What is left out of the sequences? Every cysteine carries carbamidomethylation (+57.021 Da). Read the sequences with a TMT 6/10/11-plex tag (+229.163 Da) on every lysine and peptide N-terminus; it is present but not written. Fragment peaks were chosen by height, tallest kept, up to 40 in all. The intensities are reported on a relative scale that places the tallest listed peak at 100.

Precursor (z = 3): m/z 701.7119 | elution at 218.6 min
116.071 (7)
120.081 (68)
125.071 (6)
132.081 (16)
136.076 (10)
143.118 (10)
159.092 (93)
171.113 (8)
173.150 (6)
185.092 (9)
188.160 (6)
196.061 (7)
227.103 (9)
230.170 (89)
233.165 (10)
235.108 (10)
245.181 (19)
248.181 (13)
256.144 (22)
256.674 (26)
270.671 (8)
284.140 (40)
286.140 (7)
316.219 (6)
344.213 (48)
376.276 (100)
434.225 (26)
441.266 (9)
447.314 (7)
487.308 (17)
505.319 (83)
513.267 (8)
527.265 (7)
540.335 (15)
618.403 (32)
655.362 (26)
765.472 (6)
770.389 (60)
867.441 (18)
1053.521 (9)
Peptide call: NPVDDPWVADFIEK [0.99]
Monoisotopic mass: 2102.1090 Da
Precursor mass error: +2.3 ppm
Explained intensity: 79%
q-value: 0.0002
Neutral mass: 2102.114 Da
Residues the ladder does not order: V8-D10
Ions assigned:
120.081 immonium F
143.118 internal-VA-CO
159.092 immonium W
171.113 internal-VA
230.170 whole tag
256.144 internal-PW-CO
284.140 internal-PW
286.140 internal-VAD
316.219 a1
344.213 b1
376.276 y1
441.266 b2
487.308 y2-H2O
505.319 y2
540.335 b3
618.403 y3
655.362 b4
765.472 y4
770.389 b5
867.441 b6
1053.521 b7

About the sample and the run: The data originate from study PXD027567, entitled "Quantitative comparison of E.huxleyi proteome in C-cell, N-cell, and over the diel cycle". The sample was taken from Emiliania huxleyi. Digestion enzyme: trypsin. Measured on Q Exactive HF (HCD).